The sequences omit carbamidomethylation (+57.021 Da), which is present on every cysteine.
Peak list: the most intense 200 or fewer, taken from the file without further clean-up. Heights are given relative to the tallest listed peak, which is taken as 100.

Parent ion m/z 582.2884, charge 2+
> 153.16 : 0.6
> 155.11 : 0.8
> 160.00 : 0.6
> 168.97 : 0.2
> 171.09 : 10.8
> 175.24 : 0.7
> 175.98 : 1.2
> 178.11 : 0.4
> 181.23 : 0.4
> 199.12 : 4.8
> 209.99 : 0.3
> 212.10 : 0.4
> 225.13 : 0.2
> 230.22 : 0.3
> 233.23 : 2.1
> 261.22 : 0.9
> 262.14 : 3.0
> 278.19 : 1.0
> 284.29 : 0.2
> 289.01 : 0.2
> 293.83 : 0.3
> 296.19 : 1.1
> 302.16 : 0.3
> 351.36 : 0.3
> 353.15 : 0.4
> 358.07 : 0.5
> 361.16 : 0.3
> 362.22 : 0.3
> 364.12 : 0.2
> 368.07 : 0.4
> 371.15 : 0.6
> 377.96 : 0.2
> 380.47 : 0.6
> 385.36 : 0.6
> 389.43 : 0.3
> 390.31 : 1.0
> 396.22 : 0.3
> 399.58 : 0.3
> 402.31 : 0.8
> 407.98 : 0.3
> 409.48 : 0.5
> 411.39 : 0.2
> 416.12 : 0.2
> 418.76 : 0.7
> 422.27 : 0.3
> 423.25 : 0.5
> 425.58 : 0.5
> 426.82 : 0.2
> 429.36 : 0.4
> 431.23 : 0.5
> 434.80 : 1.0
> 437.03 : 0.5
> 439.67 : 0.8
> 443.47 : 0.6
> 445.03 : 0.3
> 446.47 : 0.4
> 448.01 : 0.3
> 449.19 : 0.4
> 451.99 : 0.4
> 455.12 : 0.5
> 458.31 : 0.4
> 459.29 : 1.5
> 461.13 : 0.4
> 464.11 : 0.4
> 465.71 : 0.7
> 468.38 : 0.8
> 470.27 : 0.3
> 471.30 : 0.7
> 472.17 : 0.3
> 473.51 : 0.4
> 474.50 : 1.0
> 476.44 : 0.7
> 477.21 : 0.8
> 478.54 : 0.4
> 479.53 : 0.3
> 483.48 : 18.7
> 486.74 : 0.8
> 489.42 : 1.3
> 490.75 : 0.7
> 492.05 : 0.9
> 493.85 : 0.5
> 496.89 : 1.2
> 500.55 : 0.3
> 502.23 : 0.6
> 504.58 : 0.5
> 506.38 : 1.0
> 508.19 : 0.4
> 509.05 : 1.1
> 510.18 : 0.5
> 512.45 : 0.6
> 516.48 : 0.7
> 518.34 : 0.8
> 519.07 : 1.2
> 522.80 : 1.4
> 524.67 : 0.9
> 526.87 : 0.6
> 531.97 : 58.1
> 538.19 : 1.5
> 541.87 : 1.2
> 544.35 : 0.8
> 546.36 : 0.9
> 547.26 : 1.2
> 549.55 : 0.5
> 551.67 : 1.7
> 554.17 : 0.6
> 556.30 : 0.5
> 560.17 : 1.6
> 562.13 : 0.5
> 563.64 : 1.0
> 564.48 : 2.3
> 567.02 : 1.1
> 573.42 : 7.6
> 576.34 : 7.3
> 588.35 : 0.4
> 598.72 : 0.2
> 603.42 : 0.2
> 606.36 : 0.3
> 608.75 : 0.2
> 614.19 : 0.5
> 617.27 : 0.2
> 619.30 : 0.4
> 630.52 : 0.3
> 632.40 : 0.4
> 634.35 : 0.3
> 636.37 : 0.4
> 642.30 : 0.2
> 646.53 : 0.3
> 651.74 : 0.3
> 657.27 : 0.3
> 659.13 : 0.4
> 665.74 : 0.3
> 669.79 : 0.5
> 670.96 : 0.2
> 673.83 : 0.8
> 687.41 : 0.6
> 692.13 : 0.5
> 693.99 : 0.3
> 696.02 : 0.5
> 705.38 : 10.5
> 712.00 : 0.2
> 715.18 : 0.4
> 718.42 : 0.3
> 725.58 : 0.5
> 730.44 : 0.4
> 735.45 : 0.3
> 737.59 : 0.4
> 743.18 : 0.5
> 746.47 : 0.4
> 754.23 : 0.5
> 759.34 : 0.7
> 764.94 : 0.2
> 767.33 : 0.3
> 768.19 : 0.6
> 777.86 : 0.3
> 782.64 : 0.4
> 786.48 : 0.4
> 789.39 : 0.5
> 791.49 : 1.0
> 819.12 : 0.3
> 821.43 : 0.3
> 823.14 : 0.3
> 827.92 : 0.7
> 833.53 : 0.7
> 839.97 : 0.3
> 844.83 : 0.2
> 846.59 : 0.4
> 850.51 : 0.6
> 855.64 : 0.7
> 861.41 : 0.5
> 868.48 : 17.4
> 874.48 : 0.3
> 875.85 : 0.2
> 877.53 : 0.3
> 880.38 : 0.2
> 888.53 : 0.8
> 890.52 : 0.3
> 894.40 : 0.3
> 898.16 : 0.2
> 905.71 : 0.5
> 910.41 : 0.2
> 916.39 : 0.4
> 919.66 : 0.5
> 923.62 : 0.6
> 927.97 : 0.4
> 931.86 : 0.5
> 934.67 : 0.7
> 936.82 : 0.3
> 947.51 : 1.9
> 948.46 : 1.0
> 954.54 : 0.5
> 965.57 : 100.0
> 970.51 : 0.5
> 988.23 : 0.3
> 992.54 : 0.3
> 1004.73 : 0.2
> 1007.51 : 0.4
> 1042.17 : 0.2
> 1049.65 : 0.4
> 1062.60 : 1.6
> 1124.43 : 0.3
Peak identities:
171.09 → a2
199.12 → b2
483.48 → y8++
531.97 → y9++
573.42 → p-H2O++
576.34 → y5
705.38 → y6
868.48 → y7
965.57 → y8
Sequences that fit:
* TPPYESSQVR - secure
PTMs: none
Formula: C50H78N14O18
Mass error: +0.3 ppm
Matched intensity: 68%
Cleavages seen: 5 of 9
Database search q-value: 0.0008
Precursor neutral mass: 1162.562 Da
Residues the ladder does not order: S6-R10

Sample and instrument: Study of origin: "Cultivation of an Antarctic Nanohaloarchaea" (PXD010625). Sample details: run type: fraction series; organism: Candidatus Nanohaloarchaeum antarcticus with Halorubrum lacusprofundi (enrichment co-culture); material: cells (whole cell protein extract); extract: SDS-PAGE gel slice, in-gel trypsin digest; fraction: gel slice 175-315 kDa. Digestion protease: trypsin. Tandem mass spectra were obtained on Orbitrap Fusion Lumos. Low-resolution MS/MS; allow 0.5 m/z on fragment masses.